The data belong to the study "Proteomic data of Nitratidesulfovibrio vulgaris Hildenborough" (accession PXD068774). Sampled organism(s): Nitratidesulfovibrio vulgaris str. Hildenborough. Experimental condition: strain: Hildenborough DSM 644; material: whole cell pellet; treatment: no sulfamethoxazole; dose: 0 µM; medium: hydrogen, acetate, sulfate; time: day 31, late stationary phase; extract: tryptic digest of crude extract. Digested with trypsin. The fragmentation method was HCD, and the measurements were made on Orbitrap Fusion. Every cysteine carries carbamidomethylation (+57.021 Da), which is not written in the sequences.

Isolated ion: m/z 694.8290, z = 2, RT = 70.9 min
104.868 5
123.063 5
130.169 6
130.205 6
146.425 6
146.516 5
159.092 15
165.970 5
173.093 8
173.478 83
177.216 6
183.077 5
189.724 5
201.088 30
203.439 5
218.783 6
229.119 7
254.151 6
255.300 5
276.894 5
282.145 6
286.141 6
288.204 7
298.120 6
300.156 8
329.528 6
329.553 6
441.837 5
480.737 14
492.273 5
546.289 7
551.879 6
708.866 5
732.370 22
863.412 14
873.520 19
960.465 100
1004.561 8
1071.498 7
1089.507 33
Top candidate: EAVEPMWEELR (confidence 99%)
Mods: none
Precursor error: -0.5 ppm
Explained intensity: 55%
Bonds covered: 7 of 10
Protein match: Sulfite reductase, assimilatory-type (DVU_1597, Q05805)
Protein positions: 64-74
Taxon: Nitratidesulfovibrio vulgaris
Precursor neutral mass: 1387.643 Da
Annotation: [(159.09, "W immonium"), (173.09, "a2"), (183.08, "b2-H2O"), (201.09, "b2"), (229.12, "int. VE"), (282.15, "b3-H2O"), (288.20, "y2"), (300.16, "b3"), (480.74, "y7^2"), (546.29, "y4"), (732.37, "y5"), (863.41, "y6"), (960.47, "y7"), (1071.50, "y8-H2O"), (1089.51, "y8")]